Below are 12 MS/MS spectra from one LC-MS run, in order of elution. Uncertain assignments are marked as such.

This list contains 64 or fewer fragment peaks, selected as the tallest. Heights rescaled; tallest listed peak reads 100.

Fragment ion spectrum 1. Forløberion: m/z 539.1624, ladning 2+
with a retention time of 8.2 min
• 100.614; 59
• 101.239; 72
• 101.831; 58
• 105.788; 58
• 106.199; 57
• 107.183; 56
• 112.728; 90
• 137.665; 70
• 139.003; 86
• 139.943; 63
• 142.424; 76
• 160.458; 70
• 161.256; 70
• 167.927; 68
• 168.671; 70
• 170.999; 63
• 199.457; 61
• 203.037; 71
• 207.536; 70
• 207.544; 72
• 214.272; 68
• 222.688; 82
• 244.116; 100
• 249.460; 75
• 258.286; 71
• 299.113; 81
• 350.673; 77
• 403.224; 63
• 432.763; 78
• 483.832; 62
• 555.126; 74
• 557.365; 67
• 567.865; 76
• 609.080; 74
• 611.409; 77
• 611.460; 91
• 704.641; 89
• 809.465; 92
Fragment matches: none
Match: no reliable match

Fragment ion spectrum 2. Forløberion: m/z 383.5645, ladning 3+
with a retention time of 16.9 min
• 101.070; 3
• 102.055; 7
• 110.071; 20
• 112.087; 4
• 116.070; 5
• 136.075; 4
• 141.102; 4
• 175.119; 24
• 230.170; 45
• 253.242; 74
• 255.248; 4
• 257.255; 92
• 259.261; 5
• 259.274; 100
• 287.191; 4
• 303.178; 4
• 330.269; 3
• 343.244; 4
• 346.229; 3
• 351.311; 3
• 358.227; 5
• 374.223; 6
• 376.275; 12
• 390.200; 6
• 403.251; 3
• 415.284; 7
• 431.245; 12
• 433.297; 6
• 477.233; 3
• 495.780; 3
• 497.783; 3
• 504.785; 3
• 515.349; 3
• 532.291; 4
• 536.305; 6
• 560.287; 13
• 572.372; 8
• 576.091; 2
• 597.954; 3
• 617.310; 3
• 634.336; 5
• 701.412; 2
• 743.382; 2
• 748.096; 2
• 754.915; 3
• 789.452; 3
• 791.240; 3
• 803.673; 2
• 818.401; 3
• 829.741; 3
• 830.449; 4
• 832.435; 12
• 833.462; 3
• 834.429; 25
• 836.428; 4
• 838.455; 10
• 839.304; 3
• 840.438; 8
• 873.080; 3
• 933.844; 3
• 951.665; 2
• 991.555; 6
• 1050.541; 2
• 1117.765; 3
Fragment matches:
  175.119 y1
  287.191 b1
  374.223 b2
  431.245 b3
  560.287 b4
  617.310 b5
  515.349 y2-NH3
  572.372 y3-NH3
  701.412 y4-NH3
  346.229 a2
  403.251 a3
  532.291 a4
  102.055 imm(E)
  112.087 imm(R-NH3)
  230.170 tag ion
Match: [+229.1629]-GSGEGK[+229.1629]R, probability 85%
Order taken from the database: none

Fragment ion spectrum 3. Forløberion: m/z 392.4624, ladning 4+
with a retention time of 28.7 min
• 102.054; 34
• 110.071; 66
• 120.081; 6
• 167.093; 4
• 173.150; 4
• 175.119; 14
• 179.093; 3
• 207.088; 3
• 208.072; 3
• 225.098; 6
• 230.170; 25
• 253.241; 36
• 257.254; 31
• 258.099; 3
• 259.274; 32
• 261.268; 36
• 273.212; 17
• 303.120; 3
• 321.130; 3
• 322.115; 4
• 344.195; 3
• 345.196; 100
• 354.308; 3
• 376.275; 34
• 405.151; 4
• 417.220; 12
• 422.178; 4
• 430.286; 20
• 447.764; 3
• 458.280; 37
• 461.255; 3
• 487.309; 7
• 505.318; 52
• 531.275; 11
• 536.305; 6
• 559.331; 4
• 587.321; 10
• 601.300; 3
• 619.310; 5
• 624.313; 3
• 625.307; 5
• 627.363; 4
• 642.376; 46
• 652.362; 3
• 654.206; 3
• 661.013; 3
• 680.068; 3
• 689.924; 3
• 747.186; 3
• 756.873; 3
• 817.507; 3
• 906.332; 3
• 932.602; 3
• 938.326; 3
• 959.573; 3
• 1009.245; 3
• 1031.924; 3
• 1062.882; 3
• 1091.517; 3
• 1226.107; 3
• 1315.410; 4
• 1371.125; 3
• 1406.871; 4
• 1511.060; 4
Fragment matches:
  376.275 y1
  505.318 y2
  642.376 y3
  345.196 b1
  458.280 b2
  587.321 b3
  487.309 y2-H2O
  430.286 a2
  559.331 a3
  207.088 int SH-H2O
  225.098 int SH
  102.054 imm(E)
  110.071 imm(H)
  230.170 tag ion
Match: [+229.1629]-DLENSHHEK[+229.1629], probability 90%
From protein: Dynein regulatory complex subunit 3 (MGAL_10B047733, A0A8B6DGN3) | Position in protein: 413-421 | Order taken from the database: N4-H6

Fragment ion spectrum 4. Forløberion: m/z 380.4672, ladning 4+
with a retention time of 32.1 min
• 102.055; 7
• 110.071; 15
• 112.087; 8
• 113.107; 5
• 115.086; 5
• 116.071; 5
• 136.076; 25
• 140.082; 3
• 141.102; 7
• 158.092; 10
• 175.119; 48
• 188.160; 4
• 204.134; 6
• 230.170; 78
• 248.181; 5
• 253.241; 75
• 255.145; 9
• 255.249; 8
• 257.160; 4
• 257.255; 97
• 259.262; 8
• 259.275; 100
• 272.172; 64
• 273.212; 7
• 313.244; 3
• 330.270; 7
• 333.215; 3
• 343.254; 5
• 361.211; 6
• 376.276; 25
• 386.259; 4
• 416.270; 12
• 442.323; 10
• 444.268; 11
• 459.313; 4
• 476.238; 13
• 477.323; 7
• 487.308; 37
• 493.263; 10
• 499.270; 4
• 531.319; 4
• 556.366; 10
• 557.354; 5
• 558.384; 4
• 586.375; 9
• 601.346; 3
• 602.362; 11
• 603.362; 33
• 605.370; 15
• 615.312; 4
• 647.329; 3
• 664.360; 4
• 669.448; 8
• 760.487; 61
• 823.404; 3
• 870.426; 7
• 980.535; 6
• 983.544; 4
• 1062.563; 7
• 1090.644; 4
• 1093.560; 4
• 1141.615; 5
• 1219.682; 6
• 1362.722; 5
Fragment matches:
  175.119 y1
  272.172 y2
  361.211 b1
  476.238 b2
  158.092 y1-NH3
  255.145 y2-NH3
  1141.615 y7-NH3
  615.312 b3-NH3
  664.360 b7-NH3++
  333.215 a1
  102.055 imm(E)
  112.087 imm(R-NH3)
  230.170 tag ion
Match: [+229.1629]-MDREK[+229.1629]EPR, probability 90%
From protein: Splicing factor, proline- and glutamine-rich (MGAL_10B093700, A0A8B6G424) | Position in protein: 301-308 | Order taken from the database: R3-E6

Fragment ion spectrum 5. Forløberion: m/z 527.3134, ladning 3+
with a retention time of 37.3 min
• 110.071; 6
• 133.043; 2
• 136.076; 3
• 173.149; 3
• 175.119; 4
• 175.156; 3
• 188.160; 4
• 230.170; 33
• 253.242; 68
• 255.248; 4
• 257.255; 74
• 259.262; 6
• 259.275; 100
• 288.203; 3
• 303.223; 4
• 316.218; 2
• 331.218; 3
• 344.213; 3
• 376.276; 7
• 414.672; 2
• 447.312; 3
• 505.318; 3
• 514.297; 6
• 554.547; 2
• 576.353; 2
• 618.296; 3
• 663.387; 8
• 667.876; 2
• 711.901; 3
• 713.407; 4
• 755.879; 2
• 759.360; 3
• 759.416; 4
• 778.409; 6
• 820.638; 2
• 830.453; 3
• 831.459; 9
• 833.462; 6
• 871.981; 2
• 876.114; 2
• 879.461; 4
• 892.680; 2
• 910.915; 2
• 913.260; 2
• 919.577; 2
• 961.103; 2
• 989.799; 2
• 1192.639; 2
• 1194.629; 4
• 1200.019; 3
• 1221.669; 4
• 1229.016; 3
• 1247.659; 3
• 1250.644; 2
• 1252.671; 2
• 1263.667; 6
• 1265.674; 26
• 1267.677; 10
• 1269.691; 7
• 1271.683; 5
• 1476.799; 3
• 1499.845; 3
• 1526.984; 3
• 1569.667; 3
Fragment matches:
  376.276 y1
  505.318 y2
  576.353 y3
  663.387 y4
  778.409 y5
  879.461 y6
  344.213 b1
  316.218 a1
  230.170 tag ion
Match: [+229.1629]-NK[+229.1629]TDSAEK[+229.1629], probability 90%
From protein: Uncharacterized protein (MGAL_10B014470, A0A8B6FYI0) | Position in protein: 112-119 | Order taken from the database: none

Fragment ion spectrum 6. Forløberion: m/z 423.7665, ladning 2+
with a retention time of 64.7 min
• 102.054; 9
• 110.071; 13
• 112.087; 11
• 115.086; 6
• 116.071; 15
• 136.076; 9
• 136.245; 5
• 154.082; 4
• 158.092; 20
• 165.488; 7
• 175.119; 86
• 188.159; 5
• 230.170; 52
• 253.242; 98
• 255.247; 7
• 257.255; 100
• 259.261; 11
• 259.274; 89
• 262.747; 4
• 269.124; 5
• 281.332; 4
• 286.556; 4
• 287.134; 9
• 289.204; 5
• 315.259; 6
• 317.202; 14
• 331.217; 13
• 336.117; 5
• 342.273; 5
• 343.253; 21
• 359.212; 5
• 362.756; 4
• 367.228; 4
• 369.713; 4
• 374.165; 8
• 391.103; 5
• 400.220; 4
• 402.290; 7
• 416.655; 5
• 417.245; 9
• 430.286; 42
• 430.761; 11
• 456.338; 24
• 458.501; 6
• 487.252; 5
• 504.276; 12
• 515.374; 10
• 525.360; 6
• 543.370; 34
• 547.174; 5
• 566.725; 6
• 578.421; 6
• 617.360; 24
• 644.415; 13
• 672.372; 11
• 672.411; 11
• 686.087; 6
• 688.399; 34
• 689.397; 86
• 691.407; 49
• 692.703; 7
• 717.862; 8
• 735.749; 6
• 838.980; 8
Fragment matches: none
Match: no confident match

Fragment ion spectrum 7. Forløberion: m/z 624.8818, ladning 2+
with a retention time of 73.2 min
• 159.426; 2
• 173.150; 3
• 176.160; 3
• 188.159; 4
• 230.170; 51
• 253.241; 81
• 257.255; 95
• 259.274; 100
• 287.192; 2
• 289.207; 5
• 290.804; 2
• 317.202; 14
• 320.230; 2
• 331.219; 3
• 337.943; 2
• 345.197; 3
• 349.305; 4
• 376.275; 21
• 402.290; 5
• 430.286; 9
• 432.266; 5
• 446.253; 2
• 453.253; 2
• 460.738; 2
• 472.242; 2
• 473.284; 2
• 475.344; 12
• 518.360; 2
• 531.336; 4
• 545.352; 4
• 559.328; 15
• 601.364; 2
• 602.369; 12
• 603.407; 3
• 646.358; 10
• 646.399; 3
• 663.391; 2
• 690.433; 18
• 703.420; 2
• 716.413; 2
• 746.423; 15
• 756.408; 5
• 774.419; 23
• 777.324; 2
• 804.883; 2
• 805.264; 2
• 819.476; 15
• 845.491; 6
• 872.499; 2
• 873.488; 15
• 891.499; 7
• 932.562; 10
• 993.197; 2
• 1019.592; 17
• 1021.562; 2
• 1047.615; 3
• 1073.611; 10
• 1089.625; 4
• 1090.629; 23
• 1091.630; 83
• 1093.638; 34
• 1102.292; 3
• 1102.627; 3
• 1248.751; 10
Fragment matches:
  376.275 y1
  475.344 y2
  603.407 y3
  690.433 y4
  819.476 y5
  932.562 y6
  317.202 b1
  430.286 b2
  559.328 b3
  646.358 b4
  774.419 b5
  873.488 b6
  756.408 b5-H2O
  289.207 a1
  402.290 a2
  531.336 a3
  746.423 a5
  845.491 a6
  1248.751 precursor
  230.170 tag ion
Match: [+229.1629]-SLESQVK[+229.1629], probability 90%
Order taken from the database: none

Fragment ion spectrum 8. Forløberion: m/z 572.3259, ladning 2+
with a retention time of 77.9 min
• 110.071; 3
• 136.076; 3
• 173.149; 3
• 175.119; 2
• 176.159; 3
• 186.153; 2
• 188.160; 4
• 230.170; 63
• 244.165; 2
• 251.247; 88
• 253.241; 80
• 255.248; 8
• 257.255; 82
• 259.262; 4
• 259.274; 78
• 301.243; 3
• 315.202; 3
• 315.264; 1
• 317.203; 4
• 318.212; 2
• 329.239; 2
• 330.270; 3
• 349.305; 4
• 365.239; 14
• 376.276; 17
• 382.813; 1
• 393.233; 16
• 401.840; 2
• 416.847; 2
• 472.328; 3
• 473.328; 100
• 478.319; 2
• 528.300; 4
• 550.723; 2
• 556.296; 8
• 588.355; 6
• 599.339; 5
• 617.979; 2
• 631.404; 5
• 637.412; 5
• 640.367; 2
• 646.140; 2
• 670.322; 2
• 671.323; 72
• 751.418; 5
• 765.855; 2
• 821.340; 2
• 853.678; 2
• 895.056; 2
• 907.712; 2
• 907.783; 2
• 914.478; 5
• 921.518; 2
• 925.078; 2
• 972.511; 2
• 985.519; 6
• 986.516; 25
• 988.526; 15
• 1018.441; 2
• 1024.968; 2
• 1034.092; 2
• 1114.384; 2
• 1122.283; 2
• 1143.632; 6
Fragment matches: none
Match: unidentified

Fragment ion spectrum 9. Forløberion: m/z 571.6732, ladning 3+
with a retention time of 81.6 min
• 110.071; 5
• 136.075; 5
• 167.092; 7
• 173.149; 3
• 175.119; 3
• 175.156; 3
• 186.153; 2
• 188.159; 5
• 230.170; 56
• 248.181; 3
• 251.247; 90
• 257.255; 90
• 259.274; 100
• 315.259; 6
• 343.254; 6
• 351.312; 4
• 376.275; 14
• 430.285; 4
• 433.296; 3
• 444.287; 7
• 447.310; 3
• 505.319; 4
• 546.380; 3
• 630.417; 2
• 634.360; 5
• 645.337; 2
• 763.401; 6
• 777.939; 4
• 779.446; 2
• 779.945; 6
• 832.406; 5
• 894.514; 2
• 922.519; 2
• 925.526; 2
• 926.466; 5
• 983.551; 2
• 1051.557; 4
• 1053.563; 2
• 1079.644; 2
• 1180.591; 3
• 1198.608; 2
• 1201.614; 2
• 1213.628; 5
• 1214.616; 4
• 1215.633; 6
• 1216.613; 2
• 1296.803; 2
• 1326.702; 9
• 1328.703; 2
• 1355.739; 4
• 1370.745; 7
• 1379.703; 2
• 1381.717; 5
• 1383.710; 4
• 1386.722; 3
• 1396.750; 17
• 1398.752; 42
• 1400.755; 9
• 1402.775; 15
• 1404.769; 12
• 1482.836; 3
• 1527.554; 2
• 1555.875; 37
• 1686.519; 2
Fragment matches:
  376.275 y1
  505.319 y2
  634.360 y3
  763.401 y4
  926.466 y5
  1370.745 y7
  343.254 b1
  430.285 b2
  1079.644 b5
  315.259 a1
  136.075 imm(Y)
  230.170 tag ion
Match: [+229.1629]-LSK[+229.1629]YEEEK[+229.1629], probability 90%
From protein: Ribosome-binding protein 1 (MGAL_10B058790, A0A8B6CZE9) | Position in protein: 139-146 | Order taken from the database: none

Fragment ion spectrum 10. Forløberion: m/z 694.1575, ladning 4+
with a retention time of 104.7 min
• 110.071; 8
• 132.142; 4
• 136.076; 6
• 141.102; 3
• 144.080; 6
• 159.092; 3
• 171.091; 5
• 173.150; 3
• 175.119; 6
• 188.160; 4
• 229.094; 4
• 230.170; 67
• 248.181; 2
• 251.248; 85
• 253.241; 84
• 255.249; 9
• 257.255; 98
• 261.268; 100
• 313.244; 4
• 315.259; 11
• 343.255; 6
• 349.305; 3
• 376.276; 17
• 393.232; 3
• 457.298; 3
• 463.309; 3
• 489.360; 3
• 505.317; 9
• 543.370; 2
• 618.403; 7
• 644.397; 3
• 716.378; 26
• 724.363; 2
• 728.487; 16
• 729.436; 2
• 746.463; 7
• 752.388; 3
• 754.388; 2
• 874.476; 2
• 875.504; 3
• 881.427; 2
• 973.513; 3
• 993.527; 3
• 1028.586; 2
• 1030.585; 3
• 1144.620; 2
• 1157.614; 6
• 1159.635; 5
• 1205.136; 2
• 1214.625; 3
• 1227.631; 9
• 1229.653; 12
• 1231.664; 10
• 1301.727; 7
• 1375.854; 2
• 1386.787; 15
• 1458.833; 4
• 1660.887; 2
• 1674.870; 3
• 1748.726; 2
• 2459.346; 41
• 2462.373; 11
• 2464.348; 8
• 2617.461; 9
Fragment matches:
  376.276 y1
  505.317 y2
  618.403 y3
  746.463 y4
  875.504 y5
  343.255 b1
  457.298 b2
  716.378 b5
  729.436 y4-NH3
  315.259 a1
  230.170 tag ion
Match: [+229.1629]-INSGDLK[+229.1629]EPEK[+229.1629]EQLEK[+229.1629], probability 90%
From protein: Partner of Y14 and mago (MGAL_10B008683, A0A8B6GZU1) | Position in protein: 187-202 | Order taken from the database: S3-D5, L6-K11

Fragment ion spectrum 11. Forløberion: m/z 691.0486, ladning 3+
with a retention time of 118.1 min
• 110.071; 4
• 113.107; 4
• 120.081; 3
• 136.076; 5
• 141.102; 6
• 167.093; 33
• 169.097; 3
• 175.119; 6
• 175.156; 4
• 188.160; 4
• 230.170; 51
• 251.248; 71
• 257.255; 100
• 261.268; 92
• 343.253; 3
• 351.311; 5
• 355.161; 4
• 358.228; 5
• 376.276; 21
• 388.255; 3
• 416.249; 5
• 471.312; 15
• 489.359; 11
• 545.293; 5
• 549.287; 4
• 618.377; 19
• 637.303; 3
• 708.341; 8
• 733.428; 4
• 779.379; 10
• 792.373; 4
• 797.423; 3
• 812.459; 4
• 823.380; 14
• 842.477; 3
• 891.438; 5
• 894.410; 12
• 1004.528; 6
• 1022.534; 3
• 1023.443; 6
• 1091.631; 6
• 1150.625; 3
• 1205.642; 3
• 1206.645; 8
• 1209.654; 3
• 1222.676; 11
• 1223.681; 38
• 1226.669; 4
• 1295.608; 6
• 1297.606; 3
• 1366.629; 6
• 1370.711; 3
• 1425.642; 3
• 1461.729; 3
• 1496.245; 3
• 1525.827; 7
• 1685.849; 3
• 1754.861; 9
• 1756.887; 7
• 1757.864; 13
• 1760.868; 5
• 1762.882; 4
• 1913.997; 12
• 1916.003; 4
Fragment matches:
  376.276 y1
  489.359 y2
  733.428 y4
  416.249 b1
  545.293 b2
  823.380 b4
  894.410 b5
  388.255 a1
  136.076 imm(Y)
  230.170 tag ion
Match: [+229.1629]-WEYDASK[+229.1629]DEIK[+229.1629], probability 90%
Order taken from the database: Y3-D4, S6-K7, D8-E9

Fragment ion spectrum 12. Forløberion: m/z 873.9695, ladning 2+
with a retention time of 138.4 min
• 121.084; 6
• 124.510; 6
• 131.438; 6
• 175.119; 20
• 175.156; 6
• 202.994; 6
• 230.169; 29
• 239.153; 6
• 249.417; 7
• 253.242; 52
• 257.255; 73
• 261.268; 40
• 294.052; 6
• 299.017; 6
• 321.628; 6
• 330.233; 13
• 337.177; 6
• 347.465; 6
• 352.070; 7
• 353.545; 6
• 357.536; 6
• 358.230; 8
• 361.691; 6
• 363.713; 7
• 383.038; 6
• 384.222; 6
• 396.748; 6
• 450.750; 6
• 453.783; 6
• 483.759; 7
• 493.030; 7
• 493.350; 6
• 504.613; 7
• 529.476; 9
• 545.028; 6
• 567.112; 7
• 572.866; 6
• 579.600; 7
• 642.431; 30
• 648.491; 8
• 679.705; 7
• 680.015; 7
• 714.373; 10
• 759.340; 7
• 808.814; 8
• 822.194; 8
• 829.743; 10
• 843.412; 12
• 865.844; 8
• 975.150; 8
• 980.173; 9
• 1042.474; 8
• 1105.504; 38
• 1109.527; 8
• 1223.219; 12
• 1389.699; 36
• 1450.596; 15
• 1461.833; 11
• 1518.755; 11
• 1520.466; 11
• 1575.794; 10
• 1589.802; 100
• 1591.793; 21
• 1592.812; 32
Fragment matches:
  175.119 y1
  642.431 y5
  1389.699 y12
  358.230 b1
  714.373 b5
  843.412 b6
  1105.504 b8
  330.233 a1
  230.169 tag ion
Match: [+229.1629]-QGGNQEFDLQLIR, probability 50%

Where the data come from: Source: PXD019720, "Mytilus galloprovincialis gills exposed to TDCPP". The origin of the sample is Mytilus galloprovincialis. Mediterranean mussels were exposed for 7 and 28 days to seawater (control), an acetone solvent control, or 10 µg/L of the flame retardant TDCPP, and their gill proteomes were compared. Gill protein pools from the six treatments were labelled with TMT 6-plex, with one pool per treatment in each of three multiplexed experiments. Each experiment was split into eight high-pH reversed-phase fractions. Protein cleavage by trypsin. The instrument in this experiment was LTQ Orbitrap Elite.